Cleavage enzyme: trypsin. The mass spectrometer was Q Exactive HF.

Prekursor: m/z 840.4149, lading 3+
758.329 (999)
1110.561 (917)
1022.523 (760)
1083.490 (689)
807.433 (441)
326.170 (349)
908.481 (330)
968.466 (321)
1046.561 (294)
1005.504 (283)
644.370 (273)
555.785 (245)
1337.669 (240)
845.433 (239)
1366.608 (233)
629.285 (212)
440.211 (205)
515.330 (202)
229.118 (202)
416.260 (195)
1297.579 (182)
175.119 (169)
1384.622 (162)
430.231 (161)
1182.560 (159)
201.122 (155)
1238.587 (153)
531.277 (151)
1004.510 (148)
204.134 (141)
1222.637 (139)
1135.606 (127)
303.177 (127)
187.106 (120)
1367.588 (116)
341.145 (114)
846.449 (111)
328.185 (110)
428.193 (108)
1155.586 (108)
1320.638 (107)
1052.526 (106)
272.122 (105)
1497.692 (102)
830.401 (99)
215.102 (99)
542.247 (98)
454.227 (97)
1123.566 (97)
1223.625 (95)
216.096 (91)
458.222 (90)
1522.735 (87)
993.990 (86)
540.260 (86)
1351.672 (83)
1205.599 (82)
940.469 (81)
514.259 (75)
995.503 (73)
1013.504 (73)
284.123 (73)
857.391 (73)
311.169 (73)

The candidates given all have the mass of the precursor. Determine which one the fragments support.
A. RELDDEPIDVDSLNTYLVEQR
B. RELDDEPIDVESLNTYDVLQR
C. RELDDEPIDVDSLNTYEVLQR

Option C. A count of matched b and y ions gives 20 for A, 13 for B and 22 for C.

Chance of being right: 99%
Identified fragments: 175.12 = y1 | 187.11 = internal DV-28 | 201.12 = internal SL | 215.10 = internal DV | 216.10 = internal NT | 229.12 = internal LD | 303.18 = y2 | 326.17 = internal PID | 328.19 = internal IDV | 416.26 = y3 | 428.19 = b7^2+ | 514.26 = b4 | 515.33 = y4 | 542.25 = b9^2+ | 629.29 = b5 | 644.37 = y5 | 758.33 = b6 | 807.43 = y6 | 908.48 = y7 | 940.47 = a8 | 968.47 = b8 | 1004.51 = y8-18 | 1005.50 = y8-17 | 1022.52 = y8 | 1083.49 = b9 | 1135.61 = y9 | 1182.56 = b10 | 1222.64 = y10 | 1297.58 = b11 | 1320.64 = y11-17 | 1337.67 = y11 | 1366.61 = b12-18 | 1367.59 = b12-17 | 1384.62 = b12 | 1497.69 = b13